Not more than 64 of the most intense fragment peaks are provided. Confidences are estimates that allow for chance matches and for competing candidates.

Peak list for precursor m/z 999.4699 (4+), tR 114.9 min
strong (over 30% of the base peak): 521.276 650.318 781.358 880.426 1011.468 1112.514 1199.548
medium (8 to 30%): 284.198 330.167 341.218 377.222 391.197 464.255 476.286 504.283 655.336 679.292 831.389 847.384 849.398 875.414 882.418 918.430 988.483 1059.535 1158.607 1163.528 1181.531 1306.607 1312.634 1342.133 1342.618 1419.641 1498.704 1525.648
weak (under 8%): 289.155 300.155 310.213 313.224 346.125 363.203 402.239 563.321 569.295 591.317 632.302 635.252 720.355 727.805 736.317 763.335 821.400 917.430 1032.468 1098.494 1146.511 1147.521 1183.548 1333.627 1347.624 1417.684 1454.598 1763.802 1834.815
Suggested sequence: GILGYSEEPLVSGDYN[Deamidated]GNKNSSTIDALSTMVMEGSMVK (low) / GILGYSEEPLVSGDYNGN[Deamidated]KNSSTIDALSTMVMEGSMVK (very low) / GILGYSEEPLVSGDYNGNKN[Deamidated]SSTIDALSTMVMEGSMVK (very low)
Peak assignments (best match): 284.198 -> b3, 300.155 -> int(IDA), 310.213 -> int(PLV), 313.224 -> a4, 330.167 -> int(TID), 341.218 -> b4, 346.125 -> int(SEE), 377.222 -> y3, 464.255 -> y4, 476.286 -> a5, 504.283 -> b5, 521.276 -> y5, 563.321 -> a6, 569.295 -> int(PLVSGD), 591.317 -> b6, 632.302 -> y6-H2O, 650.318 -> y6, 720.355 -> b7, 781.358 -> y7, 821.400 -> a8, 831.389 -> b8-H2O, 849.398 -> b8, 880.426 -> y8, 1011.468 -> y9, 1059.535 -> b10, 1112.514 -> y10, 1158.607 -> b11, 1181.531 -> y11-H2O, 1183.548 -> b23-H2O^2, 1199.548 -> y11, 1306.607 -> b25^2, 1312.634 -> y12, 1342.133 -> b26^2, 1417.684 -> b14, 1498.704 -> y14

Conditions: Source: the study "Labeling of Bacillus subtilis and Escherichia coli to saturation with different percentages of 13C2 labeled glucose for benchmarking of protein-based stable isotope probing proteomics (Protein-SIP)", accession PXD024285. Organisms in this study: Escherichia coli and Bacillus subtilis subsp. subtilis 6051-HGW. Digestion: trypsin. Tandem mass spectra were obtained on Q Exactive Plus by means of HCD fragmentation.